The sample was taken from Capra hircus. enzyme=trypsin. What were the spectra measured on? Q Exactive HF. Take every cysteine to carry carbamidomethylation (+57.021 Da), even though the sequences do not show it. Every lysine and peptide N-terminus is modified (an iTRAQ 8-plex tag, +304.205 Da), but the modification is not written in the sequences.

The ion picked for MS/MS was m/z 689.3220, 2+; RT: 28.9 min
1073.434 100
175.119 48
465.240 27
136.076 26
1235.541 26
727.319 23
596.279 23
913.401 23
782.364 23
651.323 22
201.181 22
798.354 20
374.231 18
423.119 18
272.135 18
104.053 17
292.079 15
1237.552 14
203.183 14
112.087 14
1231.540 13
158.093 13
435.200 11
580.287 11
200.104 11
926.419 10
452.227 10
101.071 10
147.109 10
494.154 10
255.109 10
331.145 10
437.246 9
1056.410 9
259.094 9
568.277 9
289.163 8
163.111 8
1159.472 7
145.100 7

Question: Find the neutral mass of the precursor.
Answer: Take the m/z, subtract 1.00728, multiply what remains by 2, and you get 1376.629 Da.

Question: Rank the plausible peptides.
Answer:
- CMMAQYNR (prob. 99%)

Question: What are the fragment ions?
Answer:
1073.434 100 unknown
175.119 48 y1
465.240 27 b1
136.076 26 Imm-Y
1235.541 26 unknown
727.319 23 b3
596.279 23 b2
913.401 23 y7
782.364 23 y6
651.323 22 y5
201.181 22 unknown
798.354 20 b4
374.231 18 unknown
423.119 18 unknown
272.135 18 y2-NH3
104.053 17 Imm-M
292.079 15 unknown
1237.552 14 unknown
203.183 14 unknown
112.087 14 Imm-R-NH3
1231.540 13 unknown
158.093 13 y1-NH3
435.200 11 y3-NH3
580.287 11 y4
200.104 11 int(AQ)
926.419 10 b5
452.227 10 y3
101.071 10 Imm-Q
147.109 10 unknown
494.154 10 unknown
255.109 10 unknown
331.145 10 int(MAQ)
437.246 9 a1
1056.410 9 unknown
259.094 9 unknown
568.277 9 unknown
289.163 8 y2
163.111 8 unknown
1159.472 7 unknown
145.100 7 unknown

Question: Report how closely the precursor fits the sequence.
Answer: The expected m/z is 689.3226, making the error -0.8 ppm.

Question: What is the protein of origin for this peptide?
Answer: Stress-induced-phosphoprotein 1 (STIP1, A0A452E5N4), residues 471 to 478; the same sequence is also encoded elsewhere (other genes: 2).